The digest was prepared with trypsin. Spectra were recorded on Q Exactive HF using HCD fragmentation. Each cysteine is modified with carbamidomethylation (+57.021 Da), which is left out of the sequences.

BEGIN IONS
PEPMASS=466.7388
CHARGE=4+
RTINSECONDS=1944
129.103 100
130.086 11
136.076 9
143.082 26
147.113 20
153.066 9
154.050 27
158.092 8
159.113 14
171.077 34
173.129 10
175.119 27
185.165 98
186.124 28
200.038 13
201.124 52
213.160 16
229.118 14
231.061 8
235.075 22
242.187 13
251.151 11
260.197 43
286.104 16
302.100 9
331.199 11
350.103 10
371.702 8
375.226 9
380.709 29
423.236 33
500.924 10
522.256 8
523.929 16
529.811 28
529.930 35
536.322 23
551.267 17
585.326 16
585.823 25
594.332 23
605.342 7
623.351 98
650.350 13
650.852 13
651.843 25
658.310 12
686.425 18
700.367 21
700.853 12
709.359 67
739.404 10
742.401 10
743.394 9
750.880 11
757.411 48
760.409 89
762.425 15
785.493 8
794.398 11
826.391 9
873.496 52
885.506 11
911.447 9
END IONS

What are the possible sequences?
LVSM(ox)DDEGKIHSITFR
Estimated confidence: secure, 99%
Other candidates: none close

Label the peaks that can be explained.
185.17 -> a2 | 623.35 -> y5 | 760.41 -> y6 | 709.36 -> y12^2+ | 873.50 -> y7 | 201.12 -> int SI | 423.24 -> y3 | 380.71 -> y6^2+ | 186.12 -> int GK | 529.81 -> y9^2+ | 175.12 -> y1 | 585.82 -> y10-NH3^2+ | 651.84 -> y11^2+ | 536.32 -> y4 | 594.33 -> y10^2+ | 235.08 -> int SM(ox) | 551.27 -> y14^3+ | 213.16 -> b2 | 585.33 -> y10-H2O^2+ | 242.19 -> int KI | 700.85 -> y12-NH3^2+ | 251.15 -> int IH | 794.40 -> y14-CH4SO^2+ | 350.10 -> int SM(ox)D | 173.13 -> int SI-CO | 742.40 -> y6-H2O | 302.10 -> int DEG | 826.39 -> y14^2+ | 371.70 -> y6-H2O^2+ | 158.09 -> y1-NH3 | 231.06 -> int DD | 522.26 -> y13^3+ | 605.34 -> y5-H2O

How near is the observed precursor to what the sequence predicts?
By calculation the m/z is 466.7372, which means an error of +3.5 ppm.

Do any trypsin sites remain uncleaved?
Total missed: 1 (after K9).

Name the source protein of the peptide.
Titin (A0A480SN35), residues 6748 to 6763 (other genes whose proteins hold it: 18).

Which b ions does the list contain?
b2.